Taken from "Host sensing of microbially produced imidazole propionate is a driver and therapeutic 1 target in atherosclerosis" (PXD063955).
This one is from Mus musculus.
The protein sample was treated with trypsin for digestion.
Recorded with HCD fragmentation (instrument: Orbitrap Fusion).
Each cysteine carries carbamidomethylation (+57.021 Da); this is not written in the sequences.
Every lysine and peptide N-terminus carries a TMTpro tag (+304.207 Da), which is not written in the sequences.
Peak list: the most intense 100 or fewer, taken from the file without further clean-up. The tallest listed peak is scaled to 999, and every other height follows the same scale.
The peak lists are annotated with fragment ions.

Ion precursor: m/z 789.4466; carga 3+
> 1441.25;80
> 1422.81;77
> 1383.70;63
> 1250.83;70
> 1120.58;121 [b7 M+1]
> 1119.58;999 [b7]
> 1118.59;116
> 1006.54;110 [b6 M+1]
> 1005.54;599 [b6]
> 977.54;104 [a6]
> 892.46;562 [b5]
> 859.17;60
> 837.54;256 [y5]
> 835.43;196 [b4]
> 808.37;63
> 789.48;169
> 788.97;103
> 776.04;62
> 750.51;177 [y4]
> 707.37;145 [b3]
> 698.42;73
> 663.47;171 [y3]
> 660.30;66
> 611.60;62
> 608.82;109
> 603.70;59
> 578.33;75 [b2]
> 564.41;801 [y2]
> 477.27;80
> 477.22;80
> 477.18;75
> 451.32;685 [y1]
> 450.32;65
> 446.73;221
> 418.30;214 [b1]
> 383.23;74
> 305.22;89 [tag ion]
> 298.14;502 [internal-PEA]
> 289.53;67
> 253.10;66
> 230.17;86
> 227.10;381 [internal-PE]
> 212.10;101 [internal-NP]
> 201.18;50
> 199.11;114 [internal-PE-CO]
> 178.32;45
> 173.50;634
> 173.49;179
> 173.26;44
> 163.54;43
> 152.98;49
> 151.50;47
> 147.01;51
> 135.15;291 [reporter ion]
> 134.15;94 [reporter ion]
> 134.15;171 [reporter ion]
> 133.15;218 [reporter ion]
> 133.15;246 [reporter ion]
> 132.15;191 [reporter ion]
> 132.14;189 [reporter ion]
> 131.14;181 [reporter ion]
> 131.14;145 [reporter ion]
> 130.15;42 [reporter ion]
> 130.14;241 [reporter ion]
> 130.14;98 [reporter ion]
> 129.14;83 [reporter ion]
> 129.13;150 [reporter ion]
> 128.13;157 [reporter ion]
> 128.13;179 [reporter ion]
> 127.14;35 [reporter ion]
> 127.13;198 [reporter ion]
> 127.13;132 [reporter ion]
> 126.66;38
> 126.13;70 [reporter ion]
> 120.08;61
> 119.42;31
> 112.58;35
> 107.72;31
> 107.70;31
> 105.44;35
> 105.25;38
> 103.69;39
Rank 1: LCEQGINPEALSSVIK
Reliability: almost certain, 99%
Other possibilities: none found
Molecular formula: C91[13C]14H178N22[15N]4O32S | Precursor error: +0.3 ppm | Bonds covered: 12 of 15 | Organism: Mus musculus | Order taken from the database: P8-L11